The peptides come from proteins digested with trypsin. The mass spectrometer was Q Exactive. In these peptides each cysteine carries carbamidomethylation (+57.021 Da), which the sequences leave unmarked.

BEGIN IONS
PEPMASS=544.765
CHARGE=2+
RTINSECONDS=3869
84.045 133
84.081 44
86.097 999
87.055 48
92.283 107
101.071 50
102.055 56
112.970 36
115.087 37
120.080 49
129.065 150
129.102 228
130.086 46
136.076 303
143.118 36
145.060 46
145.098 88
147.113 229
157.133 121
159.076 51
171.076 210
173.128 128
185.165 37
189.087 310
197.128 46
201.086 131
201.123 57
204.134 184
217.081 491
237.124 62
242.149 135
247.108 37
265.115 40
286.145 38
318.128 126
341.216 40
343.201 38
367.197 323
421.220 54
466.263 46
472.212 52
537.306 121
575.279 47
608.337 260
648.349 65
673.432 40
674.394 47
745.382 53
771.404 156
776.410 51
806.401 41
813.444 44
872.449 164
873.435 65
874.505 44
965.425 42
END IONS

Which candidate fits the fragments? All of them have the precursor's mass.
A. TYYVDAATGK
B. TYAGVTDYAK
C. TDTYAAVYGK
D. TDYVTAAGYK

The answer is C, TDTYAAVYGK.

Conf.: almost certain, 99%
Interpreted peaks:
| m/z | ion |
|---|---|
| 217.081 | b2 |
| 367.197 | y3 |
| 189.087 | a2 |
| 136.076 | Y immonium |
| 608.337 | y6 |
| 147.113 | y1 |
| 129.102 | y1-H2O |
| 204.134 | y2 |
| 872.449 | y8 |
| 771.404 | y7 |
| 242.149 | internal-AAV |
| 318.128 | b3 |
| 537.306 | y5 |
| 466.263 | y4 |
| 130.086 | y1-NH3 |
| 84.081 | K-NH3 immonium |